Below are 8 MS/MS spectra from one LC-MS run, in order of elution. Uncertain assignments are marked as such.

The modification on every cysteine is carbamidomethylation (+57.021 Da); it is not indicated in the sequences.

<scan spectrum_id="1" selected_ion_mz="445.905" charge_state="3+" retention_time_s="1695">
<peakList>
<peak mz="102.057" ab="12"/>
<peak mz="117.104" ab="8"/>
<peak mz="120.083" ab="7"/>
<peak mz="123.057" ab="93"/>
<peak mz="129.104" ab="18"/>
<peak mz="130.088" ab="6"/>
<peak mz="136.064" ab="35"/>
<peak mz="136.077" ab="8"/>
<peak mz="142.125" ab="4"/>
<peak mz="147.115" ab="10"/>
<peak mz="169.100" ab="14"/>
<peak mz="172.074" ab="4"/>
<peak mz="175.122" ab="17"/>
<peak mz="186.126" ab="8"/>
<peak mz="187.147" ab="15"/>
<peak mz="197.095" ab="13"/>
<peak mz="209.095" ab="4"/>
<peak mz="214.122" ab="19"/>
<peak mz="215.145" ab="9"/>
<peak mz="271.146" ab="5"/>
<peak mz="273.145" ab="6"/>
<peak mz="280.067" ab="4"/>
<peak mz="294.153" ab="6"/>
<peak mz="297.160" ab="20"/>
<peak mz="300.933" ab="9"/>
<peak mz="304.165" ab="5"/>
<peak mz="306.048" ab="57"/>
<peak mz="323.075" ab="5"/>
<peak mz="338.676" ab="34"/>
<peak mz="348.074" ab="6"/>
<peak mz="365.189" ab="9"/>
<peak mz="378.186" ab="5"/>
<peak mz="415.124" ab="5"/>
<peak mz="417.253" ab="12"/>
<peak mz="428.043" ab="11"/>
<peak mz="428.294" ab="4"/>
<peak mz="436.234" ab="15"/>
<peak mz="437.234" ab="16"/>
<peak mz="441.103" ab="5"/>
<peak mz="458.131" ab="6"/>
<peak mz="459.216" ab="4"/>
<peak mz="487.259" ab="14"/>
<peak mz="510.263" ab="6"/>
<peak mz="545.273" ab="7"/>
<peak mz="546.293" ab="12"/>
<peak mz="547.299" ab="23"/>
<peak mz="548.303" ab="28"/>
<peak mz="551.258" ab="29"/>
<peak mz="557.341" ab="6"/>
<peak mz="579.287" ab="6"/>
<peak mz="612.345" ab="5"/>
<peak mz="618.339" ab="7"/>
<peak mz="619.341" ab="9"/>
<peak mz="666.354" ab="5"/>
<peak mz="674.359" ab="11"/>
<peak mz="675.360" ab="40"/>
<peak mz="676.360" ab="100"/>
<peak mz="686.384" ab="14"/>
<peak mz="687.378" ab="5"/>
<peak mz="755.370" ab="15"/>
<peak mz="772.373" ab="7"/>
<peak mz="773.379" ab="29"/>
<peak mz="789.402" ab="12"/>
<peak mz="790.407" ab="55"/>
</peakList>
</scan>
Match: TTLSQTSAIEER (75%)
Observed mass: 1334.693 Da
Assigned peaks:
175.12  y1
304.17  y2
546.29  y4
772.37  b8-H2O
773.38  b8-NH3
790.41  b8

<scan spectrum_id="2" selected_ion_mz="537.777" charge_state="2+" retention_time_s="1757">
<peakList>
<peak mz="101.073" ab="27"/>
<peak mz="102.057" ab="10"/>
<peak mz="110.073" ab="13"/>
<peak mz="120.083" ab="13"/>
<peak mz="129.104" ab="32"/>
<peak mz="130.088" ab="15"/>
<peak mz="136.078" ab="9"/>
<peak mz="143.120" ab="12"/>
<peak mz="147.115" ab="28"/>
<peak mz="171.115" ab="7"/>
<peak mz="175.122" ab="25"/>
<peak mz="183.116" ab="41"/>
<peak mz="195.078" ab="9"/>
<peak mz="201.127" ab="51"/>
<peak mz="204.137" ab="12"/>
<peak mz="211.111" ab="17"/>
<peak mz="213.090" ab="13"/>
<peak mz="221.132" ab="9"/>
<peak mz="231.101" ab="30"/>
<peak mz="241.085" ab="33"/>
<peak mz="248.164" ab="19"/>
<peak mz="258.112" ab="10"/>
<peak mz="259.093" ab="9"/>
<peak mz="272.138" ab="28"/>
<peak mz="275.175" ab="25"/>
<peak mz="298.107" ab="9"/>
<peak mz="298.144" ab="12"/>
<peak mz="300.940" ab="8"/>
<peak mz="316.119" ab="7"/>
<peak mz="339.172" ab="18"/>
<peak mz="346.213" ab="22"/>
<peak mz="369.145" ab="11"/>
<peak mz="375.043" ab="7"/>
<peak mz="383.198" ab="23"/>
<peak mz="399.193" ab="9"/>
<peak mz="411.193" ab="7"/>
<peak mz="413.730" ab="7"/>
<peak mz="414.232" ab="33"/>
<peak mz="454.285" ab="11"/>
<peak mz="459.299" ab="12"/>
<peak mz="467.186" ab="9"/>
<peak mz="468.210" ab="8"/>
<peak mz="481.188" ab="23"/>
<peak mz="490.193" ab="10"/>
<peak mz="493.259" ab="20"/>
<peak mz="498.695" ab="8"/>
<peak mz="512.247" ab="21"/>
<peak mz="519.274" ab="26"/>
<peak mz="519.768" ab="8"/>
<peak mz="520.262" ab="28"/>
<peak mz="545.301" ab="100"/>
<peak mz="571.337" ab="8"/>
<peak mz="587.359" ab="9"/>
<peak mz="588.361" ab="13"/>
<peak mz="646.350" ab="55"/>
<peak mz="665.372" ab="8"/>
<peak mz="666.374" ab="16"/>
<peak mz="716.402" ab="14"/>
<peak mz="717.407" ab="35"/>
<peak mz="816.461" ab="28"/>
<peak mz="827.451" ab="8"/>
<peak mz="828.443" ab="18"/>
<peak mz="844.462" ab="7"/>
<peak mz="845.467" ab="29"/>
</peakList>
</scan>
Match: EEGLTPAETK (99%)
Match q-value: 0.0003; Organism: Brochothrix thermosphacta; Observed mass: 1073.539 Da; Order taken from the database: P6-E8
Assigned peaks:
102.06  a1
129.10  y1-H2O
130.09  y1-NH3
147.12  y1
231.10  a2
241.09  b2-H2O
248.16  y2
298.11  b3-H2O
298.14  PAE internal
316.12  b3
399.19  TPAE internal
411.19  b4-H2O
512.25  b5-H2O
545.30  y5
646.35  y6
816.46  y8

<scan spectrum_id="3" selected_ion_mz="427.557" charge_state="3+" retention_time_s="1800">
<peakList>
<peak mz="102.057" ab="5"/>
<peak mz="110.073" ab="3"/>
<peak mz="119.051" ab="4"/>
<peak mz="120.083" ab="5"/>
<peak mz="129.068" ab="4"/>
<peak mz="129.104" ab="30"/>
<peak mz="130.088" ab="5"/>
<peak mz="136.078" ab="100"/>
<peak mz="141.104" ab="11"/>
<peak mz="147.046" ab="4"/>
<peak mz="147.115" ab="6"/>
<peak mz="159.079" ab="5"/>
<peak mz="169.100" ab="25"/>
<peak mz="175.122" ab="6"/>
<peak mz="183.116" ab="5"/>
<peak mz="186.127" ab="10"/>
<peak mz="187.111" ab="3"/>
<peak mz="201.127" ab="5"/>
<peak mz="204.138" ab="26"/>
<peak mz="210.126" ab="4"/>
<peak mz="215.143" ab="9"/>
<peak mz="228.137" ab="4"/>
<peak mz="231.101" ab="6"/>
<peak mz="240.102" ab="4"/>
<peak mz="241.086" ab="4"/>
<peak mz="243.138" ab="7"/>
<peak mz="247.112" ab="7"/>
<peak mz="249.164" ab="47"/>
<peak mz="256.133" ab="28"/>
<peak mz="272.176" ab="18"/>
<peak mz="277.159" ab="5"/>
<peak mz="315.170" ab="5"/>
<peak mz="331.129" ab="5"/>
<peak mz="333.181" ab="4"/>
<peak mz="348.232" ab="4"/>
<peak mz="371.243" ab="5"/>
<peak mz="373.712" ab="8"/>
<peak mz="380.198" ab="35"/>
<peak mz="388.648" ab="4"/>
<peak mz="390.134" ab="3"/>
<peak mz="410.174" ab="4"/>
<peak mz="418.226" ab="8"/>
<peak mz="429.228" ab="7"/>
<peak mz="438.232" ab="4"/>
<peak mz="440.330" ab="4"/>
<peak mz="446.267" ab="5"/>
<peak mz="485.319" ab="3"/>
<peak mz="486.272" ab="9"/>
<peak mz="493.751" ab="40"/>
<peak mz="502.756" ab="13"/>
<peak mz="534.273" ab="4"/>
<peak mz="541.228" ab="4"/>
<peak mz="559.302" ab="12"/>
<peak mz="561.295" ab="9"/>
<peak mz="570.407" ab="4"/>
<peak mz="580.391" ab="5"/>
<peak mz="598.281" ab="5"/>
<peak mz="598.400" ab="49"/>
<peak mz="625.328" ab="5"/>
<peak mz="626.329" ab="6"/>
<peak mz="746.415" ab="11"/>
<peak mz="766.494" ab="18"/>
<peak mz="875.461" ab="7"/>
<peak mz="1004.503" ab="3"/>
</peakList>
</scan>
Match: YIEEGKDLEGK (99%)
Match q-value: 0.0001; Observed mass: 1279.649 Da; Order taken from the database: G5-K6
Assigned peaks:
102.06  immonium E
129.10  y1-H2O
130.09  y1-NH3
136.08  immonium Y
147.12  y1
186.13  y2-H2O
187.11  y2-NH3
204.14  y2
215.14  IE-CO internal
243.14  IE internal
249.16  a2
277.16  b2
315.17  y3-H2O
333.18  y3
373.71  y7²⁺
429.23  y8-H2O²⁺
438.23  y8²⁺
446.27  y4
493.75  y9-H2O²⁺
502.76  y9²⁺
559.30  y10²⁺
561.30  y5
746.42  y7
875.46  y8
1004.50  y9

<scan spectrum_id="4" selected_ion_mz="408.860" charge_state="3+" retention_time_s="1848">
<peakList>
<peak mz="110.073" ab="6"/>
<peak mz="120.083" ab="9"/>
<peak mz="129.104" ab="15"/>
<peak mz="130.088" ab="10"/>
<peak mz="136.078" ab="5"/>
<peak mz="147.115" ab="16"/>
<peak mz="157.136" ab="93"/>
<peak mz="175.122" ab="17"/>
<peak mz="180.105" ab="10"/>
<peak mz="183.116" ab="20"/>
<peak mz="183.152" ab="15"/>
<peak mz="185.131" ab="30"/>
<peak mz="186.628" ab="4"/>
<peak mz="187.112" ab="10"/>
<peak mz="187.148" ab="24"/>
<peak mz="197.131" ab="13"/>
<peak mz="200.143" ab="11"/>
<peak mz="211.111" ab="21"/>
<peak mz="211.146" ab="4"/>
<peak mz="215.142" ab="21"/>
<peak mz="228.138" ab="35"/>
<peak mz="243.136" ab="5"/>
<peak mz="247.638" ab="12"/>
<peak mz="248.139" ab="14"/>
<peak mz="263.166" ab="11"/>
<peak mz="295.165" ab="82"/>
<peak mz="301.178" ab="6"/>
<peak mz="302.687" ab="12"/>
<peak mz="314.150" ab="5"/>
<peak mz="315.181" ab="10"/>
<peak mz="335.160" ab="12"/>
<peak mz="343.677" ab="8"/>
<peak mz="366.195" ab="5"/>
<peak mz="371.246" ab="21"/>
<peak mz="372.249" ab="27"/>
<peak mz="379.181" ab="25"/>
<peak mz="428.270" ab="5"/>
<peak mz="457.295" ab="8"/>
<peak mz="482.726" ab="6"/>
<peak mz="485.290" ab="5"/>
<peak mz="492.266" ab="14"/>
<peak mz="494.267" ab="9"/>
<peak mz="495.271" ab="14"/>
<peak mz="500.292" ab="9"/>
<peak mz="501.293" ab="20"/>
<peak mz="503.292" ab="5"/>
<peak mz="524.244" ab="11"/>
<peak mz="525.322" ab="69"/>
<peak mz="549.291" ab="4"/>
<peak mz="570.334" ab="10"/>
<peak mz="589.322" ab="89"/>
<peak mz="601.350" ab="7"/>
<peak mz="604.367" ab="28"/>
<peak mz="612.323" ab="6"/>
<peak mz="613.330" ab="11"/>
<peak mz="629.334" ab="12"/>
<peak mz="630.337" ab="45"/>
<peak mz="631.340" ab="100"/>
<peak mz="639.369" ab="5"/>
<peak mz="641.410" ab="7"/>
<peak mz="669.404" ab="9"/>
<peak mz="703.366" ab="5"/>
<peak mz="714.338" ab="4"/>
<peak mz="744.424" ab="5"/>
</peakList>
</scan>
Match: LM(+15.99)YDHGM(+15.99)IGR (90%)
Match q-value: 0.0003; Organism: Brochothrix thermosphacta; Observed mass: 1223.558 Da; Order taken from the database: L1-M2, Y3-D4, M7-G9
Assigned peaks:
110.07  immonium H
136.08  immonium Y
175.12  y1
197.13  b2-CH4SO
335.16  y6-NH3²⁺
343.68  y6²⁺
428.27  y4-CH4SO
482.73  y8²⁺
485.29  y5-CH4SO
492.27  y4
549.29  y5

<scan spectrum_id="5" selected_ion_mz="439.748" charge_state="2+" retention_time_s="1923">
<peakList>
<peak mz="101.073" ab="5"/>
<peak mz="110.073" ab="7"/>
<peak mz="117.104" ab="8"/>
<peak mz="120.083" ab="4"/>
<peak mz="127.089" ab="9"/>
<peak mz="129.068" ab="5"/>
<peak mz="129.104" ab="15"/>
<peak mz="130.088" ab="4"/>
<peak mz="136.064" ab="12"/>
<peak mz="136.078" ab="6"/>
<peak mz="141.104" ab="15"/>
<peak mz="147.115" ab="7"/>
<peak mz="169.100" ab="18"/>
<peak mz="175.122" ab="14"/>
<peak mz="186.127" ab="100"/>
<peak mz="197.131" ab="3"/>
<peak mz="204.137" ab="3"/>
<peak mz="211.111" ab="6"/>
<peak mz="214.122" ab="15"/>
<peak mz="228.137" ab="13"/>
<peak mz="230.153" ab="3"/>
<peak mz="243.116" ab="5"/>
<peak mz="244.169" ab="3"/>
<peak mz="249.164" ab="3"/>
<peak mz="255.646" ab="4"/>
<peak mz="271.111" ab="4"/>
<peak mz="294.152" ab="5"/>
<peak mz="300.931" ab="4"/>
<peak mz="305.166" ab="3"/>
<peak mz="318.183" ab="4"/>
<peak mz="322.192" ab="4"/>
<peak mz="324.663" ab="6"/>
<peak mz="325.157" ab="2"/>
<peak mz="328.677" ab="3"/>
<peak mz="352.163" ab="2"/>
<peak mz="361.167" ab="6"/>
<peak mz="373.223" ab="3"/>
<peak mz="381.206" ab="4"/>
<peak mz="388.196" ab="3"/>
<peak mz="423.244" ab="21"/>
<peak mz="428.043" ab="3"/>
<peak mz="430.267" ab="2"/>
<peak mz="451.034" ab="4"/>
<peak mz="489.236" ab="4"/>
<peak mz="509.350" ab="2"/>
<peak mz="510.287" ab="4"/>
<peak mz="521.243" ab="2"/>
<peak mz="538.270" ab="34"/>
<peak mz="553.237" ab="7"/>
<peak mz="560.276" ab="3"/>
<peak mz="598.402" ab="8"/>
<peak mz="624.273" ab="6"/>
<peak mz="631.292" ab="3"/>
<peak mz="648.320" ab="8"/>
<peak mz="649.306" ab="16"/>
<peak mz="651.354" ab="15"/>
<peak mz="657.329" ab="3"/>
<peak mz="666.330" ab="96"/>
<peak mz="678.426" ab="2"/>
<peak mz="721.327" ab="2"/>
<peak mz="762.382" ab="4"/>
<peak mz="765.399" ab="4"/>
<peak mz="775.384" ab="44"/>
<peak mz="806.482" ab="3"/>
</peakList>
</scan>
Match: NILFM(+15.99)PK (70%) / LVQYAER (10%)
Another sequence also explains some of the peaks.
Observed mass: 877.481 Da
Assigned peaks under the best match:
120.08  immonium F
129.10  y1-H2O
130.09  y1-NH3
147.12  y1
211.11  b2-NH3
228.14  b2
244.17  y2
521.24  y4-NH3
538.27  y4
651.35  y5
Further peaks fit a co-eluting peptide: KVVISAPASGDM(+15.99)K, charge 3, m/z 440.25; its peaks: y2 294.15, y5 553.24, b6 598.40, y6 624.27, y7 721.33

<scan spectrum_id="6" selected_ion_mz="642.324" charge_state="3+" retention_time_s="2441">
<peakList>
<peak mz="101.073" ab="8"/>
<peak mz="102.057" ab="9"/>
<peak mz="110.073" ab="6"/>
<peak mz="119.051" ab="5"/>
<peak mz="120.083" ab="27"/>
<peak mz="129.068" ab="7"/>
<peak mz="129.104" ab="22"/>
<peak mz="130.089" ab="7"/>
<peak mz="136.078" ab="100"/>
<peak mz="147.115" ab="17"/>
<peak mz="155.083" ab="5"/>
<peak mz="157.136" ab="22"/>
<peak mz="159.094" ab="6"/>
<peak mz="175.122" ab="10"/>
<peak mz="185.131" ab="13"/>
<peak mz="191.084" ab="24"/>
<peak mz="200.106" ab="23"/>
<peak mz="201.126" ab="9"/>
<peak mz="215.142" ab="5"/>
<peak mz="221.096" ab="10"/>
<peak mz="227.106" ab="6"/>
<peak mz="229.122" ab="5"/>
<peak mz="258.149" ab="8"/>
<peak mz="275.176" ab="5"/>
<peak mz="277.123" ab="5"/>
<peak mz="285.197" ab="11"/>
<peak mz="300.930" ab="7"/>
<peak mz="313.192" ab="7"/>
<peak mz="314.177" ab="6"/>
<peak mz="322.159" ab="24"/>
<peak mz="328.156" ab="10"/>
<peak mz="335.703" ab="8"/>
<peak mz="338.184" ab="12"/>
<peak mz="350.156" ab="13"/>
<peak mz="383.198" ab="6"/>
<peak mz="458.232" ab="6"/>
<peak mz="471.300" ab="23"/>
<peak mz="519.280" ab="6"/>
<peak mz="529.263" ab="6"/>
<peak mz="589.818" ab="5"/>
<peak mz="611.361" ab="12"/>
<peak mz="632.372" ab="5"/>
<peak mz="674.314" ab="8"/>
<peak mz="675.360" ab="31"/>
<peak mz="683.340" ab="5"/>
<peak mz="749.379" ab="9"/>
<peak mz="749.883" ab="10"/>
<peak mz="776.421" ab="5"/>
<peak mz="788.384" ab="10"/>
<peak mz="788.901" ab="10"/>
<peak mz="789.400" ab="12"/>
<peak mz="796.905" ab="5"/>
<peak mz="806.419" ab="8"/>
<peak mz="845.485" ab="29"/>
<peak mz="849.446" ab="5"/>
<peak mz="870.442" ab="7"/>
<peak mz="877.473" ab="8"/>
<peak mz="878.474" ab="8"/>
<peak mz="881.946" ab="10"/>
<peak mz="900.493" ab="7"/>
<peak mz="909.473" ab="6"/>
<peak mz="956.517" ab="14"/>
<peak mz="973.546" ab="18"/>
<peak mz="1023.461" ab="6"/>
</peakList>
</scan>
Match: YWAEKETDLNPNM(+15.99)GIK (90%)
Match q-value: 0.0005; Observed mass: 1923.950 Da; Order taken from the database: Y1-W2, A3-D8, N12-I15
Assigned peaks:
102.06  immonium E
129.10  y1-H2O
130.09  y1-NH3
136.08  immonium Y
147.12  y1
159.09  immonium W
322.16  a2
338.18  y6²⁺
350.16  b2
458.23  AEKE internal
611.36  y6-CH4SO
674.31  b11²⁺
675.36  y6
788.38  y14²⁺
789.40  y7
1023.46  b8

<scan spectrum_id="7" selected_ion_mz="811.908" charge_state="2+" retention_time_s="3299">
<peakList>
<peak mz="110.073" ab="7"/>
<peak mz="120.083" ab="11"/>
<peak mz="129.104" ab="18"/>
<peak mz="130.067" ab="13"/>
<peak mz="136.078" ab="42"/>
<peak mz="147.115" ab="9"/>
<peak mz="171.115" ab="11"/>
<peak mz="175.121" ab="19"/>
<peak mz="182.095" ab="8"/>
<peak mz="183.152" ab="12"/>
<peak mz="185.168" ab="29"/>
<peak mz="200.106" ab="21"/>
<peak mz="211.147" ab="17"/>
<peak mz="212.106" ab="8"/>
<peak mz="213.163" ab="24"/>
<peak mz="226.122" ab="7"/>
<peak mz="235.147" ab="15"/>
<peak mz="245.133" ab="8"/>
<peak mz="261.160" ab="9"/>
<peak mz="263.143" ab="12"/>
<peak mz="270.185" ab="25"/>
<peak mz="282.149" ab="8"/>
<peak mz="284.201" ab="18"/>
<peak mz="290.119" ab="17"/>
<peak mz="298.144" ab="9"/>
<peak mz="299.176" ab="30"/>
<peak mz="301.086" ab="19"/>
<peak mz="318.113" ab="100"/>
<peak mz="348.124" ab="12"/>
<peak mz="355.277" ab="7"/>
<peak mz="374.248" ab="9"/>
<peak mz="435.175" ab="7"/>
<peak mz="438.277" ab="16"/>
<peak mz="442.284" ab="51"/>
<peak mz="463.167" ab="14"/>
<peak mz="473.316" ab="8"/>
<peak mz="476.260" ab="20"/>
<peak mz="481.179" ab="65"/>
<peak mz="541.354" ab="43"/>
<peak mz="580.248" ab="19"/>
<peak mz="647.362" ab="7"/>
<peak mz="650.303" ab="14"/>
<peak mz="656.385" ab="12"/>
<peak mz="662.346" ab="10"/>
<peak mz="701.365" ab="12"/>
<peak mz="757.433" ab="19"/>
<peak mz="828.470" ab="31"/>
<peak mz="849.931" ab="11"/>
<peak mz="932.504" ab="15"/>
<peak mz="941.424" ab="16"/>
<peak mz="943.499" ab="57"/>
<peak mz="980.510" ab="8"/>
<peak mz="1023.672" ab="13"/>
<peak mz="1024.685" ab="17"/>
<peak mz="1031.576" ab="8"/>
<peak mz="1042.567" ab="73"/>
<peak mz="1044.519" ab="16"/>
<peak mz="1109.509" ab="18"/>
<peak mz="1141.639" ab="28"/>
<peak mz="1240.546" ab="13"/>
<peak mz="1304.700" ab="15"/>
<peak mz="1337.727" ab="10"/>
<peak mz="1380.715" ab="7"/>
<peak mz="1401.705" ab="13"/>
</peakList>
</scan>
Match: IGVIMGSTSDWPTMK (90%)
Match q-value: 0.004; Organism: Brochothrix thermosphacta; Observed mass: 1621.801 Da; Order taken from the database: I1-G2, G6-D10, P12-M14
Assigned peaks:
129.10  y1-H2O
147.12  y1
171.12  b2
270.19  b3
476.26  y4
662.35  y5
1109.51  y10
1240.55  y11
Further peaks fit a co-eluting peptide: IVAAENPNIIIVLNK, charge 2, m/z 811.00; its peaks: b2 213.16, y2 261.16, b3 284.20, y3 374.25, y4 473.32, y9 1023.67

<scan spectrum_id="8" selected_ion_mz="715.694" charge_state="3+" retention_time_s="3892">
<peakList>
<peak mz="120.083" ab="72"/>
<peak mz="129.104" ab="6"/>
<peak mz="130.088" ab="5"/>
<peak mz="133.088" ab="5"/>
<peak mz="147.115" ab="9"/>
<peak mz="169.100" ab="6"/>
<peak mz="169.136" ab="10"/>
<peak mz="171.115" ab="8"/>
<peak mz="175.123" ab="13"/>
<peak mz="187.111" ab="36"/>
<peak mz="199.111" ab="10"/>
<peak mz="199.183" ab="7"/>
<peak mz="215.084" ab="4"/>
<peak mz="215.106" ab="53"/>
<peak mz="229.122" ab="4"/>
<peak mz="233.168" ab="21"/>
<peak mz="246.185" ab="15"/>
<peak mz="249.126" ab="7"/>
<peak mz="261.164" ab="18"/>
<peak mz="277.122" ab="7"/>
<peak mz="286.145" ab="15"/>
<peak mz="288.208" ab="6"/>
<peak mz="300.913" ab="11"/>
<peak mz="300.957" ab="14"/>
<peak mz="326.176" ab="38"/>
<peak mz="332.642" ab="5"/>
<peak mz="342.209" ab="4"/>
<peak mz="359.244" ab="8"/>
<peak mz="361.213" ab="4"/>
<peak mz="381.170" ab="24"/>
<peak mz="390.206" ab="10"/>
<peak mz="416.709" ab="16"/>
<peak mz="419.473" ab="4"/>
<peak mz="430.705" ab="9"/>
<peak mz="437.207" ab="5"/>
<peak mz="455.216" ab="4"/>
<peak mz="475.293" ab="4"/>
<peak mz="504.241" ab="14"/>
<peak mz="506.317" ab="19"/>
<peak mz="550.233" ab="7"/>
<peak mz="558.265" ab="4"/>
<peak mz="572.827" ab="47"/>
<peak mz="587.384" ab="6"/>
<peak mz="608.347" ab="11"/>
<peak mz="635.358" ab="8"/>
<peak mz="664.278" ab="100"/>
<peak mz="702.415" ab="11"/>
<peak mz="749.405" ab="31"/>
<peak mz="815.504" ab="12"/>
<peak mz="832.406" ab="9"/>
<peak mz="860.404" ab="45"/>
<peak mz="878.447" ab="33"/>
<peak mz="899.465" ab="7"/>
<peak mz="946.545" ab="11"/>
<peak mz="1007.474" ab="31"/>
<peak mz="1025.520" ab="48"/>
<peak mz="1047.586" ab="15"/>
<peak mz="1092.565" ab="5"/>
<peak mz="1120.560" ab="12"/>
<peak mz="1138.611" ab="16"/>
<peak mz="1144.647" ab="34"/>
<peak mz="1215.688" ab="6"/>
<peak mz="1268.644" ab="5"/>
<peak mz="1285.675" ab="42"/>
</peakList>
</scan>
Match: DRYDNPVFLFENEFALR (99%)
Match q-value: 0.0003; Organism: Brochothrix thermosphacta; Observed mass: 2144.060 Da; Order taken from the database: D1-D4
Assigned peaks:
120.08  immonium F
175.12  y1
233.17  FL-CO internal
249.13  FE-CO internal
261.16  FL internal
277.12  FE internal
288.21  y2
332.64  b5²⁺
359.24  y3
381.17  b6²⁺
390.21  LFE internal
430.71  b7²⁺
504.24  b8²⁺
506.32  y4
550.23  b4
635.36  y5
664.28  b5
749.41  y6
832.41  a7
860.40  b7
878.45  y7
1007.47  b8
1025.52  y8
1092.57  a9
1120.56  b9
1138.61  y9
1268.64  y10-NH3
1285.68  y10

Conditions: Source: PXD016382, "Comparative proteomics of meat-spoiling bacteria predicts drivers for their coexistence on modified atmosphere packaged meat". The protease used was trypsin. Instrument = Q Exactive HF-X; fragmentation = HCD.